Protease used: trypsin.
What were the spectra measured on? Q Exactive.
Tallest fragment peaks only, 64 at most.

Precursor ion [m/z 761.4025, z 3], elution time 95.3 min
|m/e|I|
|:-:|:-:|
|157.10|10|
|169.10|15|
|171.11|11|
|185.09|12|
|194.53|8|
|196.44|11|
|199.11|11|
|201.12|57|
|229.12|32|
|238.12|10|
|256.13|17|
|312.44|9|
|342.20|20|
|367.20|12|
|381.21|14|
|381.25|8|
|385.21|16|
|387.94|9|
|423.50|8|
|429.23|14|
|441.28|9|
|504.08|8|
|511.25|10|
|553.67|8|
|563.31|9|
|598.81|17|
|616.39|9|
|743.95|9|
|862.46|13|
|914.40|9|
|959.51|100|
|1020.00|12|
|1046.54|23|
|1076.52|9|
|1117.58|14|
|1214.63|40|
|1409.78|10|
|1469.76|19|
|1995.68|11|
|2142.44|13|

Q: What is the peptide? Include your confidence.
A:
1) DIISPSLSPSAPASPTPTSTLSR: very high, 99%

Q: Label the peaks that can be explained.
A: 563.31: y5, 381.21: y7^2 +PT, 862.46: y8 +T, 959.51: y9 +P, 1046.54: y10 +S, 1117.58: y11 +A, 1214.63: y12 +P, 1469.76: y15 +PSA, 229.12: b2 +DI, 342.20: b3 +I, 429.23: b4 +S, 598.81: y12-H2O^2, 201.12: a2, 157.10: internal SP-CO, 169.10: internal AP, 171.11: internal PT-CO, 185.09: internal SP, 199.11: internal PT, 238.12: internal PSA-H2O, 256.13: internal PSA, 385.21: internal ISPS, 511.25: internal PSAPAS

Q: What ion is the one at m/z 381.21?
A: The ion y7^2 gives the peak at m/z 381.21; it corresponds to the last 7 residues (PTSTLSR), charge 2+.